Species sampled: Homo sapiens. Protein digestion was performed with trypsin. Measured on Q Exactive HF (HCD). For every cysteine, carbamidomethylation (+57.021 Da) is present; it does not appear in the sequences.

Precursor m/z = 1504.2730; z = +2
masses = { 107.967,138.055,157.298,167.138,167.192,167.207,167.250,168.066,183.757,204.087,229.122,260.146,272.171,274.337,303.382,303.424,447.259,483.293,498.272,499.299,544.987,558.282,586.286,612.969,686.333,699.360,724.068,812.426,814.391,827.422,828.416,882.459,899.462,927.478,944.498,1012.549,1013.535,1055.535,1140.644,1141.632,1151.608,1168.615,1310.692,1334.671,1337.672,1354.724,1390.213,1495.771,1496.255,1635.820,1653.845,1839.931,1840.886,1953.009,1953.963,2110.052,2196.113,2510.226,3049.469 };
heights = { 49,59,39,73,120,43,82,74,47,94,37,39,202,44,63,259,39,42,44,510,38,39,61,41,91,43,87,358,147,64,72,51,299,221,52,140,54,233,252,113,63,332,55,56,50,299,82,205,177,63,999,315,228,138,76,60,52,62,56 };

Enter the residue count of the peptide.
Residue count: 26.

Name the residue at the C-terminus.
Residue: arginine (R).

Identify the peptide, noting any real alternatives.
VELSEQQLQLWPSDVDKLSPTDNLPR [99%]

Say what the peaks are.
- b14, 1653.85
- y4, 499.30
- y7, 812.43
- b10, 1168.62
- y16, 1839.93
- y8, 899.46
- b11, 1354.72
- y10, 1140.64
- b9, 1055.54
- b8, 927.48
- parent-NH3++, 1495.77
- y2, 272.17
- b7, 814.39
- y9, 1012.55
- y17, 1953.01
- b6, 686.33
- y24++, 1390.21
- y15++, 827.42
- b14-H2O, 1635.82
- b10-NH3, 1151.61
- b19, 2196.11
- b11-NH3, 1337.67
- int QLQL, 483.29
- b5, 558.28
- b2, 229.12

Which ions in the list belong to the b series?
b2, b5, b6, b7, b8, b9, b10, b11, b14 and b19.